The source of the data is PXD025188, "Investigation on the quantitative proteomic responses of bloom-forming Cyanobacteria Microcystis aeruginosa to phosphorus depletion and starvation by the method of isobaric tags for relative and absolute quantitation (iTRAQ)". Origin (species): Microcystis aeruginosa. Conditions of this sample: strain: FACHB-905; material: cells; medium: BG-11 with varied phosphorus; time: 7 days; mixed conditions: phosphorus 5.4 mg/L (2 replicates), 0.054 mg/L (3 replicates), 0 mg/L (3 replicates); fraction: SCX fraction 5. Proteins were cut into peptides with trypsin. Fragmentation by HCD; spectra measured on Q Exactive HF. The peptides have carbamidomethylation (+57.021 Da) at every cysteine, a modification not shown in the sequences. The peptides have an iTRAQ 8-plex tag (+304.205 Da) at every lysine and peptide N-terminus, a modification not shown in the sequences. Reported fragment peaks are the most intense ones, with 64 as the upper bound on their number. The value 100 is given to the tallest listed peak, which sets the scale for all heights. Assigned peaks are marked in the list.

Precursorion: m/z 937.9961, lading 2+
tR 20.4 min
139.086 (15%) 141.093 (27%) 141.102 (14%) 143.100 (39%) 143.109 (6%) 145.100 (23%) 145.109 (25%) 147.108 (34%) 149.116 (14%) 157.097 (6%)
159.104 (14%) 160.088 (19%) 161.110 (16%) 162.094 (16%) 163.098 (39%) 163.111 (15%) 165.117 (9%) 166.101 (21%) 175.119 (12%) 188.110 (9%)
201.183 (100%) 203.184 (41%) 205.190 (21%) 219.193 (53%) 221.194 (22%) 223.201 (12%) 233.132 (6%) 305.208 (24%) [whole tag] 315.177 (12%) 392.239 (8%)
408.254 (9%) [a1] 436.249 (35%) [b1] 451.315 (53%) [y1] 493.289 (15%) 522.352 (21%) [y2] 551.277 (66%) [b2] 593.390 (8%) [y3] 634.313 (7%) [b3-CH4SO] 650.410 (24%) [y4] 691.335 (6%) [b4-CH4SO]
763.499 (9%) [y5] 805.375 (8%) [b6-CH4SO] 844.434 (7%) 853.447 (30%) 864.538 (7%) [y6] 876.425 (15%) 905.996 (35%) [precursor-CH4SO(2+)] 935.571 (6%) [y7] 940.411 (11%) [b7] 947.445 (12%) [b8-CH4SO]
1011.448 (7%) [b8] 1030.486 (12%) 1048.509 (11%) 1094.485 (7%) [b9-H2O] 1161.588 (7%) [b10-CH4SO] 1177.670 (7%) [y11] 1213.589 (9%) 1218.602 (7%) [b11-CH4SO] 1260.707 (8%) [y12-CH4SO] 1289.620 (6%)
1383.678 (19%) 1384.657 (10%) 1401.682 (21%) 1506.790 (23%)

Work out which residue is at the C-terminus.
That is lysine (K).

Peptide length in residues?
Length: 14 residues.

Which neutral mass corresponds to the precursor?
1873.978 Da, the result of (m/z minus 1.00728) times 2.

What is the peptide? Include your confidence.
MDM(+15.99)GGGAATLGAAK
ID confidence: 0.99

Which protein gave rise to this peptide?
Probable cytosol aminopeptidase (pepA, B0JL23), residues 281 to 294.

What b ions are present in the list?
b1, b2, b7 and b8.